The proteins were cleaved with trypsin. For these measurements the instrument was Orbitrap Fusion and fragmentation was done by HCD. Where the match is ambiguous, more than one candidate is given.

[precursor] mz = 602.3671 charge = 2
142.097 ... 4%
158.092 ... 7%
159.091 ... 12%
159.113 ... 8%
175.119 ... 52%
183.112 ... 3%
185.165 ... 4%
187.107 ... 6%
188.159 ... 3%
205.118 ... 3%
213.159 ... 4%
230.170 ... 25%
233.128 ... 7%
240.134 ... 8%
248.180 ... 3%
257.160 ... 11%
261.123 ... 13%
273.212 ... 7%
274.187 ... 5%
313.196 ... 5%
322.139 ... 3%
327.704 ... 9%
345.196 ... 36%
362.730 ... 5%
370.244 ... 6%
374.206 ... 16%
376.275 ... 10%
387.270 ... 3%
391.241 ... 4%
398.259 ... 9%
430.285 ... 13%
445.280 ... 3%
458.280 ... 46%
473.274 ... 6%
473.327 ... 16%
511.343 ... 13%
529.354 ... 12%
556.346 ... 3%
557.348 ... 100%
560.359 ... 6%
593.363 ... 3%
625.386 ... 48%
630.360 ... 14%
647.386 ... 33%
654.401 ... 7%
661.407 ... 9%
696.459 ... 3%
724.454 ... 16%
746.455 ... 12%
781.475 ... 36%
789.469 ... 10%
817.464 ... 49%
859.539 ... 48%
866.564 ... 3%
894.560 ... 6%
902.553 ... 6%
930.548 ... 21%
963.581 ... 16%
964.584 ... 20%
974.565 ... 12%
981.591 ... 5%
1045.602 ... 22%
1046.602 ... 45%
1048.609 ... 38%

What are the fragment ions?
- y1 +R, 175.119
- y2 +V, 274.187
- y3 +L, 387.270
- y5 +PY, 647.386
- y6 +V, 746.455
- y7 +L, 859.539
- b1 +(+229.16)-D, 345.196
- b2 +L, 458.280
- b3 +V, 557.348
- b4 +P, 654.401
- b5 +Y, 817.464
- b6 +L, 930.548
- y1-NH3, 158.092
- y2-NH3, 257.160
- y3-NH3, 370.244
- y5-NH3, 630.360
- a2, 430.285
- a3, 529.354
- a5, 789.469
- a6, 902.553
- precursor-H2O++, 593.363
- int(LV-CO), 185.165
- int(LV), 213.159
- int(PY-CO), 233.128
- int(PY), 261.123
- int(PYL), 374.206
- int(LVPY), 473.274
- whole tag, 230.170

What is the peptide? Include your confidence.
(+229.16)-DLVPYLVR
Conf.: 0.99

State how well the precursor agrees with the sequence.
Since the calculated m/z is 602.3686, the error works out to -2.5 ppm.

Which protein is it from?
GEO08248p1 (Orcokinin, Q9W1F8), residues 92 to 99.

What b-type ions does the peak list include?
b1, b2, b3, b4, b5 and b6.

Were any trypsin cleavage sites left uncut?
None were missed.